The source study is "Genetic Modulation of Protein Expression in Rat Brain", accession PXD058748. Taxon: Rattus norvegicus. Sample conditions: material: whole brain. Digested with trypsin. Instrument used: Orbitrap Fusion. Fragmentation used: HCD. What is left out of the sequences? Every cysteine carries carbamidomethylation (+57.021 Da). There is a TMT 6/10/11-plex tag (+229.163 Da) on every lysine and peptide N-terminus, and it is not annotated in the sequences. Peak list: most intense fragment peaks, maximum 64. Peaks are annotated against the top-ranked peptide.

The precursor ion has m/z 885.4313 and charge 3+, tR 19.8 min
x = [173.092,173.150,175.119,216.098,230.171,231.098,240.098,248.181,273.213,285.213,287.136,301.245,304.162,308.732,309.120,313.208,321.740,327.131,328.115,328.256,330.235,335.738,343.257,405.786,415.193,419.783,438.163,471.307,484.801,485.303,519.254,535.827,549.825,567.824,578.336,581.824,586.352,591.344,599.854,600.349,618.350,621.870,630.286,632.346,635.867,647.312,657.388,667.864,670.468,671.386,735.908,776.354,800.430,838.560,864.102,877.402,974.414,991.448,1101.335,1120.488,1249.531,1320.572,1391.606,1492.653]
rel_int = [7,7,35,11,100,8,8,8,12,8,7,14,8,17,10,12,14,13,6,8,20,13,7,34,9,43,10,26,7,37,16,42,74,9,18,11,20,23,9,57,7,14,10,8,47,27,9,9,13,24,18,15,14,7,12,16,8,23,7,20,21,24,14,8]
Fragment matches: tag ion (230.171); y1+ (175.119); y5+ (647.312); y11+ (1320.572); y8+ (991.448); y10+ (1249.531); y9+ (1120.488); y4+ (519.254); y7+ (877.402); y6+ (776.354); y12+ (1391.606); b2-CH4SO+ (670.468); precursor-CH4SO+++ (864.102); b6++ (581.824); y5-NH3+ (630.286); y3-NH3+ (415.193); b8++ (667.864); y2+ (304.162); y13+ (1492.653); y8-NH3+ (974.414); b7++ (632.346); b4-CH4SO+ (838.560); y2-NH3+ (287.136)
First choice: M(+15.99)KPAMETAAEENTEQSQER
Probability correct: 65%
Not ruled out: MKPAM(+15.99)ETAAEENTEQSQER 30%